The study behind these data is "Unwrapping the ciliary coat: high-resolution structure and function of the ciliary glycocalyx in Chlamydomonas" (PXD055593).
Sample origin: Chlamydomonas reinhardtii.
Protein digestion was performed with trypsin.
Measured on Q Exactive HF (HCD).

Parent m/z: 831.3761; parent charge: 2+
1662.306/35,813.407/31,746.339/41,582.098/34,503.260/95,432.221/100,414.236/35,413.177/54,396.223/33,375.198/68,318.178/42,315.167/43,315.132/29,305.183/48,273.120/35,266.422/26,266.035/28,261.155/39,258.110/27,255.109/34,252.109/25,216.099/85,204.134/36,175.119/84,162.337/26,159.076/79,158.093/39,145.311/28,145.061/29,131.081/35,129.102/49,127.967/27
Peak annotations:
204.13  y2
261.16  y3
318.18  y4
375.20  y5
432.22  y6
503.26  y7
746.34  y10
159.08  b2
216.10  b3
129.10  y1-H2O
413.18  b6-H2O
131.08  a2
145.06  internal-GS
258.11  internal-GEA
273.12  internal-AGSG
315.13  internal-GEAG
Peptide matches: {"SAGSGALDGEAGGEAGGGGGK": "90%"}
Calculated mass: 1660.7289 Da | Error: +5.3 ppm | Explained intensity: 59% | Bonds covered: 9 of 20 | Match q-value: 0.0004 | Species: Chlamydomonas reinhardtii